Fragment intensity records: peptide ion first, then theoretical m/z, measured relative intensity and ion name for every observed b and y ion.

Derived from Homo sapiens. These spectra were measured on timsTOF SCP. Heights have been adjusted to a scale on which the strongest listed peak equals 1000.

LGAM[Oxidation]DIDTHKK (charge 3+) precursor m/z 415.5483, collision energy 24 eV
{"mz": 275.21, "int": 701} "y_2"
{"mz": 389.19, "int": 506} "b_4"
{"mz": 412.27, "int": 610} "y_3"
{"mz": 502.25, "int": 1000} "y_8^2"
{"mz": 504.21, "int": 360} "b_5"
{"mz": 513.31, "int": 622} "y_4"
{"mz": 537.77, "int": 671} "y_9^2"
{"mz": 566.28, "int": 610} "y_10^2"
{"mz": 628.34, "int": 476} "y_5"
{"mz": 741.43, "int": 457} "y_6"
{"mz": 856.45, "int": 281} "y_7"

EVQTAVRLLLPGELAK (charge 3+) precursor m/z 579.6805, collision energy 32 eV
{"mz": 357.18, "int": 1000} "b_3"
{"mz": 555.36, "int": 895} "y_10^2"
{"mz": 604.89, "int": 947} "y_11^2"
{"mz": 614.35, "int": 728} "y_6"
{"mz": 690.93, "int": 825} "y_13^2"
{"mz": 727.43, "int": 193} "y_7"
{"mz": 754.96, "int": 710} "y_14^2"
{"mz": 953.60, "int": 877} "y_9"

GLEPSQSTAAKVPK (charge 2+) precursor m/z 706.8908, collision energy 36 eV
{"mz": 244.17, "int": 759} "y_2"
{"mz": 300.16, "int": 993} "b_3"
{"mz": 343.23, "int": 737} "y_3"
{"mz": 397.21, "int": 745} "b_4"
{"mz": 471.33, "int": 599} "y_4"
{"mz": 484.24, "int": 372} "b_5"
{"mz": 542.37, "int": 328} "y_5"
{"mz": 612.30, "int": 292} "b_6"
{"mz": 613.40, "int": 876} "y_6"
{"mz": 699.33, "int": 73} "b_7"
{"mz": 714.45, "int": 825} "y_7"
{"mz": 800.38, "int": 365} "b_8"
{"mz": 801.48, "int": 1000} "y_8"
{"mz": 929.54, "int": 657} "y_9"
{"mz": 1016.57, "int": 292} "y_10"
{"mz": 1113.63, "int": 409} "y_11"
{"mz": 1169.62, "int": 380} "b_12"

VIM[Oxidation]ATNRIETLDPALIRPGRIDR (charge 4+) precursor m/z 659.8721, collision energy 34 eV
{"mz": 360.20, "int": 516} "b_3"
{"mz": 401.72, "int": 635} "b_7^2"
{"mz": 532.28, "int": 444} "b_5"
{"mz": 632.39, "int": 968} "y_11^2"
{"mz": 689.90, "int": 1000} "y_12^2"
{"mz": 1053.10, "int": 667} "y_18^2"

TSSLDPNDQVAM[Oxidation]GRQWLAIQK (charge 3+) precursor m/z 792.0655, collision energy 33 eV
{"mz": 276.12, "int": 813} "b_3"
{"mz": 504.23, "int": 873} "b_5"
{"mz": 572.38, "int": 85} "y_5"
{"mz": 601.28, "int": 1000} "b_6"
{"mz": 659.36, "int": 593} "y_11^2"
{"mz": 935.98, "int": 771} "y_16^2"
{"mz": 993.50, "int": 424} "y_17^2"
{"mz": 993.97, "int": 186} "b_18^2"
{"mz": 1050.04, "int": 831} "y_18^2"
{"mz": 1050.51, "int": 85} "b_19^2"
{"mz": 1093.55, "int": 449} "y_19^2"
{"mz": 1137.07, "int": 890} "y_20^2"

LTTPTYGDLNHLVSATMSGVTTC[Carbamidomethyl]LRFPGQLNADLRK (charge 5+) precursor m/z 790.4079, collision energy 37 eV
{"mz": 415.25, "int": 648} "y_7^2"
{"mz": 416.30, "int": 1000} "y_3"
{"mz": 507.79, "int": 683} "y_9^2"
{"mz": 514.29, "int": 615} "b_5"
{"mz": 531.32, "int": 432} "y_4"
{"mz": 677.35, "int": 547} "b_6"
{"mz": 716.40, "int": 541} "y_6"
{"mz": 792.41, "int": 149} "b_15^2"
{"mz": 829.49, "int": 750} "y_7"
{"mz": 894.98, "int": 304} "y_15^2"
{"mz": 945.50, "int": 736} "y_16^2"
{"mz": 1111.62, "int": 378} "y_10"
{"mz": 1183.11, "int": 628} "y_21^2"
{"mz": 1258.69, "int": 243} "y_11"

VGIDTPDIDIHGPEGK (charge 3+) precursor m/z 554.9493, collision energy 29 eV
{"mz": 369.20, "int": 259} "y_7^2"
{"mz": 385.21, "int": 151} "b_4"
{"mz": 426.71, "int": 305} "y_8^2"
{"mz": 430.23, "int": 299} "y_4"
{"mz": 483.26, "int": 160} "y_9^2"
{"mz": 486.26, "int": 430} "b_5"
{"mz": 487.25, "int": 718} "y_5"
{"mz": 540.77, "int": 459} "y_10^2"
{"mz": 589.30, "int": 1000} "y_11^2"
{"mz": 624.31, "int": 715} "y_6"
{"mz": 639.82, "int": 553} "y_12^2"
{"mz": 697.33, "int": 570} "y_13^2"
{"mz": 698.34, "int": 234} "b_7"
{"mz": 737.39, "int": 214} "y_7"
{"mz": 753.88, "int": 356} "y_14^2"
{"mz": 758.87, "int": 231} "b_15^2"
{"mz": 782.39, "int": 228} "y_15^2"
{"mz": 852.42, "int": 239} "y_8"
{"mz": 926.45, "int": 103} "b_9"
{"mz": 965.51, "int": 114} "y_9"
{"mz": 1080.53, "int": 225} "y_10"
{"mz": 1177.58, "int": 111} "y_11"
{"mz": 1278.63, "int": 245} "y_12"

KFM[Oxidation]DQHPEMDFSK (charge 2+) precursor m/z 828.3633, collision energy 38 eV
{"mz": 381.21, "int": 600} "y_3"
{"mz": 496.24, "int": 1000} "y_4"
{"mz": 538.23, "int": 485} "b_4"
{"mz": 627.28, "int": 808} "y_5"
{"mz": 853.38, "int": 600} "y_7"
{"mz": 900.40, "int": 446} "b_7"
{"mz": 990.43, "int": 477} "y_8"

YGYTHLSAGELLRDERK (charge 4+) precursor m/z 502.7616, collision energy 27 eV
{"mz": 221.09, "int": 387} "b_2"
{"mz": 303.21, "int": 218} "y_2"
{"mz": 311.63, "int": 432} "b_5^2"
{"mz": 384.16, "int": 241} "b_3"
{"mz": 408.74, "int": 485} "y_6^2"
{"mz": 432.26, "int": 485} "y_3"
{"mz": 447.21, "int": 237} "b_8^2"
{"mz": 465.28, "int": 793} "y_7^2"
{"mz": 547.28, "int": 278} "y_4"
{"mz": 558.31, "int": 432} "y_9^2"
{"mz": 593.83, "int": 244} "y_10^2"
{"mz": 622.26, "int": 338} "b_5"
{"mz": 637.35, "int": 1000} "y_11^2"
{"mz": 693.89, "int": 684} "y_12^2"
{"mz": 762.42, "int": 590} "y_13^2"
{"mz": 812.94, "int": 301} "y_14^2"

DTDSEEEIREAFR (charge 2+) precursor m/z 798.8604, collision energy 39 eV
{"mz": 322.19, "int": 219} "y_2"
{"mz": 393.22, "int": 570} "y_3"
{"mz": 419.14, "int": 555} "b_4"
{"mz": 522.27, "int": 500} "y_4"
{"mz": 548.18, "int": 523} "b_5"
{"mz": 791.45, "int": 1000} "y_6"
{"mz": 806.27, "int": 219} "b_7"
{"mz": 920.49, "int": 578} "y_7"
{"mz": 1075.45, "int": 500} "b_9"

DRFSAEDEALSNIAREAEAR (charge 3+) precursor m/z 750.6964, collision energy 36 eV
{"mz": 246.16, "int": 746} "y_2"
{"mz": 446.24, "int": 705} "y_4"
{"mz": 515.28, "int": 558} "y_9^2"
{"mz": 650.85, "int": 533} "y_12^2"
{"mz": 706.32, "int": 475} "b_6"
{"mz": 715.37, "int": 869} "y_13^2"
{"mz": 760.35, "int": 328} "b_14^2"
{"mz": 821.34, "int": 279} "b_7"
{"mz": 837.41, "int": 918} "y_15^2"
{"mz": 916.44, "int": 1000} "y_17^2"
{"mz": 989.98, "int": 885} "y_18^2"
{"mz": 1002.97, "int": 779} "b_18^2"
{"mz": 1021.42, "int": 508} "b_9"

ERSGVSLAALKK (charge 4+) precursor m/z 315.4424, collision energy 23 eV
{"mz": 265.69, "int": 786} "y_5^2"
{"mz": 275.21, "int": 363} "y_2"
{"mz": 373.18, "int": 936} "b_3"
{"mz": 388.29, "int": 448} "y_3"
{"mz": 430.20, "int": 612} "b_4"
{"mz": 459.33, "int": 1000} "y_4"
{"mz": 530.37, "int": 478} "y_5"
{"mz": 616.30, "int": 348} "b_6"
{"mz": 643.45, "int": 264} "y_6"
{"mz": 729.39, "int": 284} "b_7"
{"mz": 730.48, "int": 224} "y_7"